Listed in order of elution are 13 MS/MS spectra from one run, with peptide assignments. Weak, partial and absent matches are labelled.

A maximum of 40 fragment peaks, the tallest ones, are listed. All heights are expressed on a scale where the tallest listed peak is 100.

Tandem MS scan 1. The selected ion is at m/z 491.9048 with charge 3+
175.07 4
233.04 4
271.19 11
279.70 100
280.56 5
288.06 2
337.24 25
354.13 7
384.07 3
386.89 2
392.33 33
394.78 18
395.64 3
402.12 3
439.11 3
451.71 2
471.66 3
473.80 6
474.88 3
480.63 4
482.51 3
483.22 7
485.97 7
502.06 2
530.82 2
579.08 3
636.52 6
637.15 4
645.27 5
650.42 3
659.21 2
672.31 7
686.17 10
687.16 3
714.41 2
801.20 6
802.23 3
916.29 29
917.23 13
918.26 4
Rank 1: LADDRDDDNRLR - probable
Explained intensity: 73%
Protein: Uncharacterized protein (A0A220K8L1)
Explained peaks: {"279.70": "y4^2", "392.33": "y9^3 or b7-H2O^2", "916.29": "b8", "337.24": "y5^2", "394.78": "y6^2", "917.23": "b8 M+1", "271.19": "y2-NH3", "686.17": "b6", "801.20": "b7", "645.27": "y10^2", "175.07": "y1", "802.23": "b7 M+1", "687.16": "b6 M+1", "650.42": "b11^2", "288.06": "y2"}

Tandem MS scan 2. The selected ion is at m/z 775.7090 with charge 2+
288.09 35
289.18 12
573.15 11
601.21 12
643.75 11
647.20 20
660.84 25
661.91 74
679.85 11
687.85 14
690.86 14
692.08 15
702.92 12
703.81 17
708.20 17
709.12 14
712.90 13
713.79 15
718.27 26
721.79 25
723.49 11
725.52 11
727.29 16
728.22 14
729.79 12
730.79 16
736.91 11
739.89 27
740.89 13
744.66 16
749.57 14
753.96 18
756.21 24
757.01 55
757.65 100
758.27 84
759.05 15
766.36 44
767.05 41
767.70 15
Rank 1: unassigned

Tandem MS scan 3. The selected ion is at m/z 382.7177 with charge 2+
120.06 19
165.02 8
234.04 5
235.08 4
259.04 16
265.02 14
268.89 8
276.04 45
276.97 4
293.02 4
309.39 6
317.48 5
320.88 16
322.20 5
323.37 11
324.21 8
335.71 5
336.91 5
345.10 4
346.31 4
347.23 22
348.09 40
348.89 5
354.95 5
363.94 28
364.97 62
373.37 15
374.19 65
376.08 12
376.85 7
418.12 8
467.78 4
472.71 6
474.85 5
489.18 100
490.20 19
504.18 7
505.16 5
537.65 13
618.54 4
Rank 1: FQAAISK - probable
Explained intensity: 33%
Explained peaks: {"489.18": "y5", "276.04": "b2", "347.23": "y3 or b3", "490.20": "y5 M+1", "259.04": "b2-NH3", "234.04": "y2"}

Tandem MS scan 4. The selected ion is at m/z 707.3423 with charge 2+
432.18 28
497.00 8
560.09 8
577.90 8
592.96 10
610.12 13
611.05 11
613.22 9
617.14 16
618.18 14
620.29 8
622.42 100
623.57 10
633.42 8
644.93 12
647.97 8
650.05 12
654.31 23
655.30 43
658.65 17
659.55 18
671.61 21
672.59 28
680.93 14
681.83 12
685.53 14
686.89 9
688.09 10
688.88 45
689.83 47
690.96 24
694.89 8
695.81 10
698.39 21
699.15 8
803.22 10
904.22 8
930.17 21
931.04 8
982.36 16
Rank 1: GLPELTDAGGAPC[+57.0215]R - probable
Explained intensity: 30%
Explained peaks: {"622.42": "y12^2", "432.18": "y3", "698.39": "precursor-H2O^2", "982.36": "b11", "617.14": "y6", "803.22": "y8", "688.09": "y7", "560.09": "y5", "904.22": "y9"}

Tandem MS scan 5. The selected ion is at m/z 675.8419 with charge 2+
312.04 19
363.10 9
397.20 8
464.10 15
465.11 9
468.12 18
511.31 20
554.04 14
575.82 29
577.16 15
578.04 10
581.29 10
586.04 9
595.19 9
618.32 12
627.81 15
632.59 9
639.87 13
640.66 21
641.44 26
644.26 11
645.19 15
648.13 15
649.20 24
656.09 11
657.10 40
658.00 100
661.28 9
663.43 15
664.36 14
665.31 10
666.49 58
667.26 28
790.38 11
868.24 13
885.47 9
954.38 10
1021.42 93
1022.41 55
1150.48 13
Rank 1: LSEPDDLIAYSK - probable
Explained intensity: 44%
Explained peaks: {"1021.42": "y9", "666.49": "precursor-H2O^2", "1022.41": "y9 M+1", "657.10": "b6", "575.82": "y10^2", "511.31": "y9^2", "312.04": "b3-H2O", "468.12": "y4", "1150.48": "y10", "581.29": "y5", "954.38": "b9", "397.20": "y3"}

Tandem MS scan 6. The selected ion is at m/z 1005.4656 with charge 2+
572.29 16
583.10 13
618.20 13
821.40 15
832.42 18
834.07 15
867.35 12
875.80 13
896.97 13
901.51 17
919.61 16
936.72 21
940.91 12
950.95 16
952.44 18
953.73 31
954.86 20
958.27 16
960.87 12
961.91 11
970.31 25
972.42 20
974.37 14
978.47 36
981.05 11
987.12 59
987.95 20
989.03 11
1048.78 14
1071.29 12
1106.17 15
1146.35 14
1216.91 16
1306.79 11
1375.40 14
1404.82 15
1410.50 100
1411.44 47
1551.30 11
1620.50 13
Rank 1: C[+57.0215]DNPLPANYALYAEVDGK - outside chance
Explained peaks: {"1410.50": "y13", "1411.44": "y13 M+1", "572.29": "a5", "583.10": "b5-NH3", "618.20": "y6"}

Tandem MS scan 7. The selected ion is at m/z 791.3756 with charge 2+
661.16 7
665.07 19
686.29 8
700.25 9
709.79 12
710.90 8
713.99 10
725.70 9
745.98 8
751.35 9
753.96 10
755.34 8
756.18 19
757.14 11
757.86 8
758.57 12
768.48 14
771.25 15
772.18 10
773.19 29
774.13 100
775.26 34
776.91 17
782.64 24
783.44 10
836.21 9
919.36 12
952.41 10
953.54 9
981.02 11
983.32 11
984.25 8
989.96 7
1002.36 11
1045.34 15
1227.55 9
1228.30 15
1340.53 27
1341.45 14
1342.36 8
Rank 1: LQIDEFQDDFSPK - uncertain
Explained peaks: {"1340.53": "y11", "782.64": "precursor-H2O^2", "1341.45": "y11 M+1", "983.32": "y8", "836.21": "y7", "1227.55": "y10", "984.25": "y8 M+1"}

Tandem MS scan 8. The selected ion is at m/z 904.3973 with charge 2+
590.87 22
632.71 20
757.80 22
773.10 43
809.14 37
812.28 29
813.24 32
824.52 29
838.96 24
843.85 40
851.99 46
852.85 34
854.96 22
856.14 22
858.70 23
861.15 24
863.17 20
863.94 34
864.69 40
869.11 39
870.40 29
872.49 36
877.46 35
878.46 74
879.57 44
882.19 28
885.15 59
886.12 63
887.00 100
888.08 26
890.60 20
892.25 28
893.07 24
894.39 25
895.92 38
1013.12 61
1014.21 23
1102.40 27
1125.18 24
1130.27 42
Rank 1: none found

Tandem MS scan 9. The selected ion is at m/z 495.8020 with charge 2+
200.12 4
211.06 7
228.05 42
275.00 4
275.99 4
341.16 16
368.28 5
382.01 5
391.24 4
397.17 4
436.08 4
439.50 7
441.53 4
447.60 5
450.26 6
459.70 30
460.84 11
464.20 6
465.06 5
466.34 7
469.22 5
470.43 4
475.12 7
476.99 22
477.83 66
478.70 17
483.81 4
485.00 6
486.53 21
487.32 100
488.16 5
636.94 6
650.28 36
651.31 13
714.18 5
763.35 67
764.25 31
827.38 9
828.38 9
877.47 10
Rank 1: LNLYNILK - favoured
Explained peaks: {"763.35": "y6", "228.05": "b2", "650.28": "y5", "764.25": "y6 M+1", "486.53": "precursor-H2O^2", "341.16": "b3", "651.31": "y5 M+1", "877.47": "y7", "827.38": "b7-NH3", "211.06": "b2-NH3", "469.22": "y4-H2O", "200.12": "a2"}

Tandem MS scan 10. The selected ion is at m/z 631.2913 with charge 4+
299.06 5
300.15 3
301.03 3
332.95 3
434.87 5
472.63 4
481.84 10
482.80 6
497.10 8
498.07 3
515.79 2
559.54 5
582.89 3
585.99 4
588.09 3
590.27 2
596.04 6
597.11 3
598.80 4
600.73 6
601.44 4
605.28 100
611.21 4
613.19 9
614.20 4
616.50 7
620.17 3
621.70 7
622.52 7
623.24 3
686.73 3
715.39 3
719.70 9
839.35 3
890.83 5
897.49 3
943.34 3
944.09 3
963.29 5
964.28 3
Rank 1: no peptide assigned

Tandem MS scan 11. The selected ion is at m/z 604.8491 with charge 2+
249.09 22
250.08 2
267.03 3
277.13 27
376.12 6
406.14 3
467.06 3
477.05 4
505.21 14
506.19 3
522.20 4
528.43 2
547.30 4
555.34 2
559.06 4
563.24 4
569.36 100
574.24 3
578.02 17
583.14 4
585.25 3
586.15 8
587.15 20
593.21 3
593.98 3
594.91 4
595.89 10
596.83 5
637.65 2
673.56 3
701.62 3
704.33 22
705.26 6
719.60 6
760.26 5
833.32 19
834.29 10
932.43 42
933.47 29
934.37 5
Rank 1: YLVEPFLSLK - uncertain
Explained peaks: {"932.43": "y8", "933.47": "y8 M+1", "277.13": "b2", "704.33": "y6", "249.09": "a2", "833.32": "y7", "505.21": "b4", "595.89": "precursor-H2O^2", "834.29": "y7 M+1", "705.26": "y6 M+1", "376.12": "b3", "574.24": "a5", "506.19": "b4 M+1"}

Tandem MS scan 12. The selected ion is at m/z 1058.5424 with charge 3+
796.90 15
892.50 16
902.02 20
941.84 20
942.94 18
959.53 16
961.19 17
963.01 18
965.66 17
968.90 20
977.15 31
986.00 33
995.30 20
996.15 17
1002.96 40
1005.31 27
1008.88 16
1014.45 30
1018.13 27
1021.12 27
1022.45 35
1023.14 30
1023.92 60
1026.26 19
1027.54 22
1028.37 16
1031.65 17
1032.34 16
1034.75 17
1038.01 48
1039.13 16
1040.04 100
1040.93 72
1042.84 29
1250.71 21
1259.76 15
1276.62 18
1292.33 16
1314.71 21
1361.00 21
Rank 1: unassigned

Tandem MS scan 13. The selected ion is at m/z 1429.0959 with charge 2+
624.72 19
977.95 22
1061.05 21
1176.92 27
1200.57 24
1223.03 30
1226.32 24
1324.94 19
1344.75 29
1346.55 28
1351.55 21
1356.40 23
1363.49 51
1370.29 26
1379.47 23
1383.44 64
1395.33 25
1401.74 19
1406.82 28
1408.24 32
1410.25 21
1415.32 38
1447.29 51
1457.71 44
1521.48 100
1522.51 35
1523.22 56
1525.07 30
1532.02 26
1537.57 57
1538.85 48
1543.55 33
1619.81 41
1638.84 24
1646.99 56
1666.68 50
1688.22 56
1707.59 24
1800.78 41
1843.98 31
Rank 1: unassigned

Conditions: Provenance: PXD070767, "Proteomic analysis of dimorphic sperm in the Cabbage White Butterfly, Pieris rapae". The origin of the sample is Pieris rapae rapae. Experimental condition: health: wild-caught adult male. The proteins had been digested by trypsin. Measured on Orbitrap Fusion Lumos (CID). Fragment m/z values are accurate only to about 0.5.